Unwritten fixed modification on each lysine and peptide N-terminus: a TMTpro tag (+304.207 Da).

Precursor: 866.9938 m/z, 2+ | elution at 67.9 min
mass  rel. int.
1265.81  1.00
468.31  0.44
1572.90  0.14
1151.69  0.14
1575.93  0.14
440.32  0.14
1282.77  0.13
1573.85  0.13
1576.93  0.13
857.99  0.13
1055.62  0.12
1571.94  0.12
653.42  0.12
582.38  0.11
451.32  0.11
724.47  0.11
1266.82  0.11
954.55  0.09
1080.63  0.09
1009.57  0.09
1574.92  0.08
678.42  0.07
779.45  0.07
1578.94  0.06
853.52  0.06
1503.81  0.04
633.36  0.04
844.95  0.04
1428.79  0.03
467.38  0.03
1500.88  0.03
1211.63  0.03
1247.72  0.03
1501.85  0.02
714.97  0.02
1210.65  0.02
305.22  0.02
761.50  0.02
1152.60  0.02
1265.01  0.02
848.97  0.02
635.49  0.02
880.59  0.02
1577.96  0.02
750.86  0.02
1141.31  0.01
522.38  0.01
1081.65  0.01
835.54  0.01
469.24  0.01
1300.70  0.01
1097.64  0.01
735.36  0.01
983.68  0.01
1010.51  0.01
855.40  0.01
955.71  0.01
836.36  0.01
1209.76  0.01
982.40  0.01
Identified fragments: 451.32 = y1 +K, 582.38 = y2 +M, 653.42 = y3 +A, 724.47 = y4 +A, 853.52 = y5 +E, 954.55 = y6 +T, 1055.62 = y7 +T, 1265.81 = y9 +PL, 633.36 = y9²⁺, 468.31 = b1 +Y, 678.42 = b3 +PL, 779.45 = b4 +T, 880.59 = b5 +T, 1009.57 = b6 +E, 1080.63 = b7 +A, 1151.69 = b8 +A, 1282.77 = b9 +M, 1247.72 = y9-H2O, 761.50 = b4-H2O, 440.32 = a1, 857.99 = precursor-H2O²⁺, 469.24 = b1+i, 955.71 = y6+i, 1010.51 = b6+i, 1081.65 = b7+i, 1152.60 = b8+i, 1266.82 = y9+i
Leading candidate: YPLTTEAAMK
Certainty: very high
Chemical formula: C66[13C]14H131N13[15N]4O22S
Monoisotopic mass: 1731.9726 Da
Precursor mass error: +0.2 ppm
Explained intensity: 72%
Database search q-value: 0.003
From protein: IP17216p (RpL23a, A1A6X4)
Taxon: Drosophila melanogaster
Neutral mass: 1731.973 Da
Residues the ladder does not order: P2-L3

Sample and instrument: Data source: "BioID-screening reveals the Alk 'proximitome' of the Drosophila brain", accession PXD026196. The sample was prepared from Drosophila melanogaster. The study maps proteins in proximity to the receptor tyrosine kinase Alk in the Drosophila larval brain by in vivo proximity labelling with BirA*, TurboID and miniTurbo fused to endogenous Alk via CRISPR/Cas9 knock-in. Biotinylated proteins were enriched on streptavidin and quantified by multiplexed TMTpro LC-MS/MS against control brains. Sample conditions: material: larval brain; extract: streptavidin pull-down of biotinylated proteins. Protease: trypsin. Peptides were fragmented with CID and the spectra were recorded on Orbitrap Fusion Lumos. Fragment tolerance: 0.5 m/z.